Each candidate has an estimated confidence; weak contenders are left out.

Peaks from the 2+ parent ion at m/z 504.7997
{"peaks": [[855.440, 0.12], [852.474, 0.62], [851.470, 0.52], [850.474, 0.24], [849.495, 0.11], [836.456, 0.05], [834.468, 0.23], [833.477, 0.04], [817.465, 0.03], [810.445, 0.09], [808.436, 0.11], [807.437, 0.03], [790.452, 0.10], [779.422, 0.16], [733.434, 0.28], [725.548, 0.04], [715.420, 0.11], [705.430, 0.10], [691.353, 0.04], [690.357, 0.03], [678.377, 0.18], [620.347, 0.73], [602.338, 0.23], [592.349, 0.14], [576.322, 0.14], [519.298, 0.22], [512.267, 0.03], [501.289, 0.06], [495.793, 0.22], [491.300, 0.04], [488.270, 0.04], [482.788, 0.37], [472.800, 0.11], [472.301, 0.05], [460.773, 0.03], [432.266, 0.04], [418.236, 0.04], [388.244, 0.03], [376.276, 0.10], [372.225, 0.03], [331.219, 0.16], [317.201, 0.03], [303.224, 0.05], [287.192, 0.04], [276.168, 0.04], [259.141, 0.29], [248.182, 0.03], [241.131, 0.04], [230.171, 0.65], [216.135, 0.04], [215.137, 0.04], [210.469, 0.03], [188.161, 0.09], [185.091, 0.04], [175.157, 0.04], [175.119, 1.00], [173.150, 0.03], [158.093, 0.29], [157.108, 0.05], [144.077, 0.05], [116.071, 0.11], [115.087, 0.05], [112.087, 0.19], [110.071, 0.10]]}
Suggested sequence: [+229.1629]-TTSTITR
Probability: 99%
Not ruled out: none
Modified residues: a TMT 6/10/11-plex tag on the N-terminus | Calculated monoisotopic mass: 1007.5814 Da | Error: +3.4 ppm | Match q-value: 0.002 | Taxon: Homo sapiens | Neutral mass: 1007.585 Da
Matched peaks: 112.09: imm. R-NH3, 157.11: y1-H2O, 158.09: y1-NH3, 175.12: y1, 215.14: int. TI, 230.17: cleaved tag, 259.14: y2-NH3, 276.17: y2, 303.22: a1, 331.22: b1, 372.23: y3-NH3, 432.27: b2, 491.30: a3, 495.79: parent-H2O++, 501.29: b3-H2O, 519.30: b3, 592.35: a4, 602.34: b4-H2O, 620.35: b4, 678.38: y6, 715.42: b5-H2O, 733.43: b5

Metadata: Source organism: Homo sapiens. Recorded for this sample: run type: fraction series; material: synovial tissue; mixed groups: rheumatoid arthritis pools and osteoarthritis pools; extract: high pH reversed-phase peptide fraction. Proteolysis: trypsin. The instrument in this experiment was Q Exactive; ions were fragmented by HCD.